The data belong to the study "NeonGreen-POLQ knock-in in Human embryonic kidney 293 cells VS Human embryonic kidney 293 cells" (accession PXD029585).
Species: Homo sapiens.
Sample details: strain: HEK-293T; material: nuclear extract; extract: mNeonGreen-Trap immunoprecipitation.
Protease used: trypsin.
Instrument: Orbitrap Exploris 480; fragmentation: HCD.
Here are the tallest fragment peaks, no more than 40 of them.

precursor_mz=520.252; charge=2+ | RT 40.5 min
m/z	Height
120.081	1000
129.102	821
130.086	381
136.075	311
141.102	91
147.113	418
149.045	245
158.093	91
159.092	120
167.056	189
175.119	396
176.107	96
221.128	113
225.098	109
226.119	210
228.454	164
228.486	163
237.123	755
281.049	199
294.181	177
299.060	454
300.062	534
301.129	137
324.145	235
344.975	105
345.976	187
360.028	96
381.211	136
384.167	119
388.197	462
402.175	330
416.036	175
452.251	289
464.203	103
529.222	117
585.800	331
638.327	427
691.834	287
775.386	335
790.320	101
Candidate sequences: {"TYHWASFK": 0.99}
Chemical formula: C51H66N12O12
Matched intensity: 59%
Bonds covered: 6 of 7
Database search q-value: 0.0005
From protein: Phosphatidylserine synthase 1 (PTDSS1, P48651)
Order taken from the database: T1-Y2
Annotated peaks:
ion	m/z
imm. F	120.081
y1-H2O	129.102
y1-NH3	130.086
imm. Y	136.075
y1	147.113
imm. W	159.092
a2	237.123
y2	294.181
internal YH	301.129
internal HW	324.145
y3	381.211
b3-H2O	384.167
y6++	388.197
b3	402.175
y4	452.251
y5	638.327
y6	775.386